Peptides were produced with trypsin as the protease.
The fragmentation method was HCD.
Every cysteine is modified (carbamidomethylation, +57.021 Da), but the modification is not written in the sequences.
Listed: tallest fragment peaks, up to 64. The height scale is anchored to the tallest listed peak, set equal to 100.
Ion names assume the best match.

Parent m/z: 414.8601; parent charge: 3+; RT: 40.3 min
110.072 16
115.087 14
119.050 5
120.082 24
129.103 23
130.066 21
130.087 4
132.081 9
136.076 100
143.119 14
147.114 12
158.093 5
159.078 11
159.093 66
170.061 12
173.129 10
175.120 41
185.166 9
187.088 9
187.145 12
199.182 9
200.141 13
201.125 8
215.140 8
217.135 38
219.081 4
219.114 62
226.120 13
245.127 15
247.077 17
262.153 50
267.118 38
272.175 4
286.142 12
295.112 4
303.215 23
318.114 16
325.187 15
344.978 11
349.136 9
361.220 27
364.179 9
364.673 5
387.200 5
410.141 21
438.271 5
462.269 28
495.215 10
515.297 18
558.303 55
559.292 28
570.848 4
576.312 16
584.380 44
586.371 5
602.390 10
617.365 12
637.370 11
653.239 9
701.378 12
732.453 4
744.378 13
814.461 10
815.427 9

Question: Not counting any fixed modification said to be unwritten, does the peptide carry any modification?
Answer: No, none.

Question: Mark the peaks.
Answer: y1 175.12, y2 262.15, y3 361.22, y4 462.27, y5 576.31, b2 295.11, b3 410.14, y1-NH3 158.09, y2-NH3 245.13, y5-H2O 558.30, y6-H2O 744.38, y7-H2O 815.43, a2 267.12, int TV-CO 173.13, int TV 201.13, int MD-CO 219.08, int MD 247.08, int MDA 318.11, imm(Y) 136.08, imm(W) 159.09

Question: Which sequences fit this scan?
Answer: YMDAWNTVSR
Posterior probability: 99%
Runners-up: none

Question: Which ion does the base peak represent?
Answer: Peak at m/z 136.076, assigned imm(Y): the immonium ion of tyrosine.

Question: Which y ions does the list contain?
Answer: y1, y2, y3, y4 and y5.

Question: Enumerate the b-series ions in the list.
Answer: b2 and b3.